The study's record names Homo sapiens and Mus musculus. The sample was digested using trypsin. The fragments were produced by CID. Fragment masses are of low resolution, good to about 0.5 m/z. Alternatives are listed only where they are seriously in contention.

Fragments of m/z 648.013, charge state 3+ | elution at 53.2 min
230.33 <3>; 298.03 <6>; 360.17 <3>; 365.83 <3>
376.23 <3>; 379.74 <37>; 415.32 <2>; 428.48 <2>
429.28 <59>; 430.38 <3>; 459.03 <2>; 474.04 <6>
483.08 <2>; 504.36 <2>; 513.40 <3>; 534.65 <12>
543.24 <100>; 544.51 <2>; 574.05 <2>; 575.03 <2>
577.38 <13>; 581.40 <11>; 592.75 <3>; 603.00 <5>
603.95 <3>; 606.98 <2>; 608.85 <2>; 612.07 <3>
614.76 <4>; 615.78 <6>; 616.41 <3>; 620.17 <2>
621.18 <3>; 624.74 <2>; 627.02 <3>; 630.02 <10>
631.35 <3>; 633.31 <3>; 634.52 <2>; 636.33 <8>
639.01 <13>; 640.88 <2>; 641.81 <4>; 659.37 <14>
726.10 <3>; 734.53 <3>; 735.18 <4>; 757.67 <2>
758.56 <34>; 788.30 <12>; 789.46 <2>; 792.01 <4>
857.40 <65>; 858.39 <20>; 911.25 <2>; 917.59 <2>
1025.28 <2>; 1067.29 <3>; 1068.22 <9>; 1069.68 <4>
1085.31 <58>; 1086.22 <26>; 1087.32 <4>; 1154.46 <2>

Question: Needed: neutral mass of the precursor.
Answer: 1941.017 Da, which is the difference m/z − 1.00728 multiplied by 3.

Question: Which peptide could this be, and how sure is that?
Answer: (tmt)-TVTQVVPAEGQENGQR
Posterior probability: 99%

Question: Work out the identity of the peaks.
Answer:
- y10 2+, 543.24
- b6, 857.40
- b6 2+, 429.28
- y10, 1085.31
- b5 2+, 379.74
- b5, 758.56
- y10 13C, 1086.22
- b6 13C, 858.39
- b4, 659.37
- y10-NH3 2+ or y10-H2O 2+, 534.65
- y7, 788.30
- y10-NH3, 1068.22
- y4, 474.04
- b13 2+, 792.01
- y3, 360.17
- y11 2+, 592.75
- y8 2+, 459.03
- y7 13C, 789.46
- b9, 1154.46

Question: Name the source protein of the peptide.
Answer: Apoptotic chromatin condensation inducer in the nucleus (ACIN1, Q9UKV3, Homo sapiens), residues 920 to 935; it is shared, with other genes numbering 1.

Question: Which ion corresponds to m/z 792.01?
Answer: The ion b13 2+ gives the peak at m/z 792.01; it corresponds to the first 13 residues (TVTQVVPAEGQEN), charge 2+.

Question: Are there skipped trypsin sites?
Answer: Zero missed sites.

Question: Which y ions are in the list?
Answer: y3, y4, y7, y8, y10 and y11.